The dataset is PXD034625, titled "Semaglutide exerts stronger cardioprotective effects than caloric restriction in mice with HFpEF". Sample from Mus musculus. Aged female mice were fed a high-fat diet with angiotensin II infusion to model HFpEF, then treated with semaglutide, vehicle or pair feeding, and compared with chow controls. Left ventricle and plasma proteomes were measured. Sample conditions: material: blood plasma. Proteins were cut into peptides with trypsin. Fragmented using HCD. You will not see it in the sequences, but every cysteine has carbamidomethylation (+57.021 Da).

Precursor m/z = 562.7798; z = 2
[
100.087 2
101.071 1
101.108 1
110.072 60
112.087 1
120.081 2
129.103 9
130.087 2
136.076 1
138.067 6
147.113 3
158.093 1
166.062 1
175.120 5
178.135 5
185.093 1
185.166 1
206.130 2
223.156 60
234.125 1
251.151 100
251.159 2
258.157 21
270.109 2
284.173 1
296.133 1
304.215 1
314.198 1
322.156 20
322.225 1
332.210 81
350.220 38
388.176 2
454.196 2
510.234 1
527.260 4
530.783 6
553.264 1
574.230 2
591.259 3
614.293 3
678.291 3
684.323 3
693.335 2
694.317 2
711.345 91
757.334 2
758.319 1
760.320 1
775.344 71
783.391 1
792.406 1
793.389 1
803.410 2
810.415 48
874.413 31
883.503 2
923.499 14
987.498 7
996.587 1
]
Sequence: HLVPSPGDM[+15.9949]R
Confidence: firm
Alternatives: none close
Elemental formula: C47H77N15O15S | Calculated mass: 1123.5444 Da | Precursor mass error: +0.5 ppm | Share of listed intensity explained: 92% | Bonds covered: 7 of 9 | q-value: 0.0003 | Protein: Apolipoprotein N (Apon, G3X9D6) | Protein positions: 129-138 | Taxon: Mus musculus | Measured neutral mass: 1123.545 Da
Explained peaks: {"175.120": "y1", "322.156": "y2", "591.259": "y5", "296.133": "y5^2", "678.291": "y6", "775.344": "y7", "388.176": "y7^2", "874.413": "y8", "987.498": "y9", "251.151": "b2", "350.220": "b3", "803.410": "b8", "158.093": "y1-NH3", "258.157": "y2-CH4SO", "527.260": "y5-CH4SO", "574.230": "y5-NH3", "614.293": "y6-CH4SO", "711.345": "y7-CH4SO", "757.334": "y7-H2O", "758.319": "y7-NH3", "810.415": "y8-CH4SO", "923.499": "y9-CH4SO", "332.210": "b3-H2O", "223.156": "a2", "322.225": "a3", "530.783": "precursor-CH4SO^2", "185.093": "int. PS", "270.109": "int. PGD", "454.196": "int. PSPGD", "110.072": "H immonium", "112.087": "R-NH3 immonium"}